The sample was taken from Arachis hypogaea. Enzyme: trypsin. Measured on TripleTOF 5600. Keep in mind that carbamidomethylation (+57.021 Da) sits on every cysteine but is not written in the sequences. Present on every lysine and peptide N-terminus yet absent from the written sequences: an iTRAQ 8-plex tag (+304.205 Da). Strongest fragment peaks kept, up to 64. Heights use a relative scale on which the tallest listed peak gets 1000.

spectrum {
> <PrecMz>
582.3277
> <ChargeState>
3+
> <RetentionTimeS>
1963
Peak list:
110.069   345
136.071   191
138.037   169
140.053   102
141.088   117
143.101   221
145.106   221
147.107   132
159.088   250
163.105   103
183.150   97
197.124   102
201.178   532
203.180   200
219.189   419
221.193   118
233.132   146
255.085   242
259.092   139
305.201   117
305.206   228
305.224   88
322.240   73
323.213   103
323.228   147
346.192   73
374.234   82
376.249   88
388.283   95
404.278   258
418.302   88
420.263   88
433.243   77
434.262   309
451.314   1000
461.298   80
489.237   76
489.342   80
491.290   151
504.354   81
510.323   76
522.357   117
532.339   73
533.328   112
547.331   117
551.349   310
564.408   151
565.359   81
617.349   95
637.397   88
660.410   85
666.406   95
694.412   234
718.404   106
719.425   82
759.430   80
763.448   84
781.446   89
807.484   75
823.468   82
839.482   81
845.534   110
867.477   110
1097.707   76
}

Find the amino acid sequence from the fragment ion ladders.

The uncharged mass of the precursor at m/z 582.3277 (3+) is 1743.961 Da.

y series, read from the C-terminus, starting from water plus a proton (19.018):
y1 451.314: +432.296 = K(+304.21)
y2 637.397: +186.083 = W
y? 823.468: +186.071 = a gap that may be W, or A + D, or E + G (this step gives no order)
From the final y ion to the whole peptide (MH+): 921.50 = a stretch that the mass alone does not identify

b series, read from the N-terminus, starting from a proton (1.007):
b1 434.262: +433.255 = E with the terminal +304.21
b2 547.331: +113.069 = L/I
b3 694.412: +147.081 = F
b4 807.484: +113.072 = L/I

Between the cleavages of b 807.484 and y 823.468, by the precursor mass: 115.02 = D

Reading, N- to C-terminus: ELFLD{186.071}WK (unresolved stretches are given as masses). L stands for leucine or isoleucine, which have the same mass.

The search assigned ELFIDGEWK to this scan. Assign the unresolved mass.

GE accounts for the 186.071 gap (calc. 186.064).
Whole peptide: calculated 1743.966 Da, measured 1743.961.

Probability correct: 99%
Fragment ions: {"b1": 434.262, "y1": 451.314, "b2": 547.331, "y2": 637.397, "a3": 666.406, "b3": 694.412, "b4": 807.484, "y4": 823.468}